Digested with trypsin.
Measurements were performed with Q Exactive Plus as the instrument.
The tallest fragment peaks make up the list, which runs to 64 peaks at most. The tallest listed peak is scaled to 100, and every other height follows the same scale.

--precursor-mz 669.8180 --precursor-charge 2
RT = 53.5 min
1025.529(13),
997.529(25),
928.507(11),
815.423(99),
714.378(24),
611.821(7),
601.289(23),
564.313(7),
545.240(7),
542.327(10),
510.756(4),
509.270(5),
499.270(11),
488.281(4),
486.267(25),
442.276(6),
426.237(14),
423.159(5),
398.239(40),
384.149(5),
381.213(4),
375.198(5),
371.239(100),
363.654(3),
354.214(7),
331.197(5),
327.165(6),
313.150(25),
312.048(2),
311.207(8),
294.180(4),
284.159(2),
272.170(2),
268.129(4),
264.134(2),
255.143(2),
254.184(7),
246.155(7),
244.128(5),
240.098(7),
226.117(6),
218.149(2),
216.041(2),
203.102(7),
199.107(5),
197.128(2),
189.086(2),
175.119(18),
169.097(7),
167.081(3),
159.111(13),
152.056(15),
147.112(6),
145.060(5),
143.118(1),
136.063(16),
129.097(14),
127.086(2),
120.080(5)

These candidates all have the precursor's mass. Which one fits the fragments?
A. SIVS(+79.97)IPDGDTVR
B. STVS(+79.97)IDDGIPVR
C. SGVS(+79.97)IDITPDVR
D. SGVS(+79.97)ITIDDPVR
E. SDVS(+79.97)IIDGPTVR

Answer D: SGVS(+79.97)ITIDDPVR. Matched ions (b and y): 1 for A, 3 for B, 6 for C, 9 for D and 1 for E.

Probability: 99%
Annotated peaks: y1+ = 175.119 | y3+ = 371.239 | y4+ = 486.267 | y5+ = 601.289 | y6+ = 714.378 | y7+ = 815.423 | y8+ = 928.507 | b2+ = 145.060 | b3+ = 244.128 | y3-NH3+ = 354.214 | y9-H3PO4+ = 997.529 | y9-H3PO4++ = 499.270 | b3-H2O+ = 226.117 | b4-H3PO4+ = 313.150 | b5-H3PO4+ = 426.237 | PV internal = 197.128